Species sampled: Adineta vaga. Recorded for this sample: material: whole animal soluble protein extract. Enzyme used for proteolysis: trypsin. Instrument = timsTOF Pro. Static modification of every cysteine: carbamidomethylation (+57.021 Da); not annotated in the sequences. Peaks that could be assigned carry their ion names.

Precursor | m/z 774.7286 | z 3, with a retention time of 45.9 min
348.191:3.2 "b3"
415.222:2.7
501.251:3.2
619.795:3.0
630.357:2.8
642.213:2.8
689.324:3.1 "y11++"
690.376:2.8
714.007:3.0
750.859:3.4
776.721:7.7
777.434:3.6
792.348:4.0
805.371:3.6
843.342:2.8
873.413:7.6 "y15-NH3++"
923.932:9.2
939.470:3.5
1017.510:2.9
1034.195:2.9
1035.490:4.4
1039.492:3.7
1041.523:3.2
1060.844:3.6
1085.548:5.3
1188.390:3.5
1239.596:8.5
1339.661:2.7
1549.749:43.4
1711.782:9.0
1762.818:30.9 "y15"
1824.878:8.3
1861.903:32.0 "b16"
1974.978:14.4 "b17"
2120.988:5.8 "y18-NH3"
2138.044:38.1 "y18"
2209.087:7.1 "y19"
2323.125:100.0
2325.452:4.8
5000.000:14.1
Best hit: LAYLVGQSLHQDFHHDLSNK (0.90)
Modifications: none
Formula: C104H156N30O31
Mass error: +3.7 ppm
Share of listed intensity explained: 34%
Backbone bonds with an ion: 7 of 19
Neutral mass: 2321.164 Da
Order not fixed by the main ion series: L4-V5, G6-L9, H10-D16, S18-K20